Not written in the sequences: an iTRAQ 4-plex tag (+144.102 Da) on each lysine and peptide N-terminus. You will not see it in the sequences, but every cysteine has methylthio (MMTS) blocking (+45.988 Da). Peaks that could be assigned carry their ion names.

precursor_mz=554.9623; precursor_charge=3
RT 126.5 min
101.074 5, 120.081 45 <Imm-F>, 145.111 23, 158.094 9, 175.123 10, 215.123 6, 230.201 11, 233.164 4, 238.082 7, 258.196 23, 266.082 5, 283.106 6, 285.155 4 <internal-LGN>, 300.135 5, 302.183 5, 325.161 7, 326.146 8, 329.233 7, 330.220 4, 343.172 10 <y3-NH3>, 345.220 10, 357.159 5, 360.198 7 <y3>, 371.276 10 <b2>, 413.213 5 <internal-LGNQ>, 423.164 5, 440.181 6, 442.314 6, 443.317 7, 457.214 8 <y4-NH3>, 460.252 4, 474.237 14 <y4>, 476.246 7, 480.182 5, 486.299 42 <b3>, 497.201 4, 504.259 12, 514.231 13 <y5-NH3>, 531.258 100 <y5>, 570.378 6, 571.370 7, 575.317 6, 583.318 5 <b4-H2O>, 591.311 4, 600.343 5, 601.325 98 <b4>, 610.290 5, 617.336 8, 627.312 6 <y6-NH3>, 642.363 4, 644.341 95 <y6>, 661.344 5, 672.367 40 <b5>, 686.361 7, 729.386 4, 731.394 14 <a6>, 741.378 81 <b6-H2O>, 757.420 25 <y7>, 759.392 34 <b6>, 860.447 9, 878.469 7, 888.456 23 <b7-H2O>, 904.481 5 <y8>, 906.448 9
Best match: ILDDASFILGNQGR, probability 99%
From protein: UDP-N-acetyl-3-dehydro-alpha-D-glucosamine 3-aminotranferase (gnnB, B7JA35)
Position in protein: 30-43
Organism: Acidithiobacillus ferrooxidans
Residues whose order the peaks leave open: I1-L2, Q12-R14

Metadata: Species sampled: Acidithiobacillus ferrooxidans ATCC 53993. Sample conditions: strain: ATCC 53993; material: cells; itraq mix: control (114), adapted to 100 mM CdSO4 (115), 60 min shock in 75 mM CdSO4 (116). The protease here was trypsin. Instrument used: TripleTOF 5600.